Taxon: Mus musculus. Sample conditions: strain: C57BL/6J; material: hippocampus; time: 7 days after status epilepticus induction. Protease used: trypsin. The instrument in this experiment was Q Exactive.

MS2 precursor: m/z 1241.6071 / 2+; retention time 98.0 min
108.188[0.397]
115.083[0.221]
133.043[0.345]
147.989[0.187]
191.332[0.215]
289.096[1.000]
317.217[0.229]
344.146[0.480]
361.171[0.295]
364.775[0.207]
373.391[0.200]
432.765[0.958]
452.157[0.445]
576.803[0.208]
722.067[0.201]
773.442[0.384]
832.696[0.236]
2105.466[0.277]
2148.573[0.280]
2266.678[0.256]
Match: DDLC[Carbamidomethyl]QYVTSSDLAQILDDLGIK, probability 60%
Precursor neutral mass: 2481.200 Da
Peak identities: 133.043 = imm. C(cam), 317.217 = y3, 344.146 = b3, 773.442 = y7